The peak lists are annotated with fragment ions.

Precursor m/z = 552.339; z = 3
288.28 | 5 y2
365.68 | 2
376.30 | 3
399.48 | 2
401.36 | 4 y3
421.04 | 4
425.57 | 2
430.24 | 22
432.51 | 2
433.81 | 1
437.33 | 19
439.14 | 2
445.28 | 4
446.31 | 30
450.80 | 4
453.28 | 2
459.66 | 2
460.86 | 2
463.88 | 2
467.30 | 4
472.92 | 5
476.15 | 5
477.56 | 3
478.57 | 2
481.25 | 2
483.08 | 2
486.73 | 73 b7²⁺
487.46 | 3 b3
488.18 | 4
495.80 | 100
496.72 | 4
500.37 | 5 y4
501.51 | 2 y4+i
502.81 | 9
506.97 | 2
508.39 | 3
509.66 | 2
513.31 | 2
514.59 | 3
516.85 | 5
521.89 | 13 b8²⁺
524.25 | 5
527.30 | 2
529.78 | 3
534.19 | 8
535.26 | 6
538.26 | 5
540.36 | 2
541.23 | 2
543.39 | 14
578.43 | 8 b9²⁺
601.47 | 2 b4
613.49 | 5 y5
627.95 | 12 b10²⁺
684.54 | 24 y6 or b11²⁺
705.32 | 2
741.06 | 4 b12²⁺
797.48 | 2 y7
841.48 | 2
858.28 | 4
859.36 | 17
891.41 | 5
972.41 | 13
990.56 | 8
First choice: (tmt)-GSLNEQIALVLIR (prob. 90%)
Molecular formula: C71[13C]4H132N19[15N]O21
Explained intensity: 31%
Bond coverage: 9 of 12
Protein: Acyl-CoA-binding domain-containing protein 5 (Acbd5, Q5XG73)
Position in protein: 420-432
Taxon: Mus musculus
Stretches of unproven order: G1-L3, E5-Q6

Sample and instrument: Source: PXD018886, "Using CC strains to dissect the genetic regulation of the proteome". Species sampled: Mus musculus. Liver lysed in urea/EPPS, reduced, alkylated, Lys-C/trypsin digested, TMT11plex labelled with pooled reference channel, basic pH reversed-phase fractionation (12 of 24 fractions), nanoLC on Accucore C18, Orbitrap Fusion Lumos SPS-MS3. Experimental condition: material: liver; strain: Collaborative Cross inbred strains (mixed); mixed: 10 Collaborative Cross mice of both sexes plus pooled reference channel. Peptides were generated by digestion with trypsin. How were the spectra acquired? On Orbitrap Fusion Lumos, using CID. Low-resolution MS/MS; allow 0.5 m/z on fragment masses.